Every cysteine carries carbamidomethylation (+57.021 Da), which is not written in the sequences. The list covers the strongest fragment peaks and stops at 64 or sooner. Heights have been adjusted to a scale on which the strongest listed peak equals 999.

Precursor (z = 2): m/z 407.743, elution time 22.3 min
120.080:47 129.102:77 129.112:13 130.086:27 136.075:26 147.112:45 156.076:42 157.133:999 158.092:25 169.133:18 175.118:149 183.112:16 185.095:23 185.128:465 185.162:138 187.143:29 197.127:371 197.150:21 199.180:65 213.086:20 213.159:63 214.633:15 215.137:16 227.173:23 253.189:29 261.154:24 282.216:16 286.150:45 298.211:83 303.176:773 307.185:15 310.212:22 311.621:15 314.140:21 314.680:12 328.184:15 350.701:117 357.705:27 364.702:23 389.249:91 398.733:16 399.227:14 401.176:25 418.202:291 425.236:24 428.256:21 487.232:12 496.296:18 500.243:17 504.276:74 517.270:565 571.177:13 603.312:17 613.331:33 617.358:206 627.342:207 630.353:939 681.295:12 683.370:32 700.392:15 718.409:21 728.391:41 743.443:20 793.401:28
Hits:
#1 ALLVDQR, 0.99
Elemental formula: C35H63N11O11
Matched intensity: 71%
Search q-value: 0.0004
Source protein: COP9/Signalosome and eIF3 complex-shared subunit 1 (cif-1, Q94261)
Taxon: Caenorhabditis elegans
Measured neutral mass: 813.471 Da
Order not shown by the fragments: none
Marked peaks: 129.11 [imm(R)], 157.13 [a2], 158.09 [y1-NH3], 175.12 [y1], 185.13 [b2], 185.16 [int(LV-CO)], 199.18 [int(LL-CO)], 213.16 [int(LV)], 227.17 [int(LL)], 286.15 [y2-NH3], 298.21 [b3], 303.18 [y2], 328.18 [int(LVD)], 398.73 [precursor-H2O^2+], 399.23 [precursor-NH3^2+], 401.18 [y3-NH3], 418.20 [y3], 500.24 [y4-NH3], 517.27 [y4], 613.33 [y5-NH3], 630.35 [y5], 743.44 [y6]

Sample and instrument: Organism of origin: Caenorhabditis elegans. Protease: trypsin. These are HCD spectra acquired on Orbitrap Exploris 480.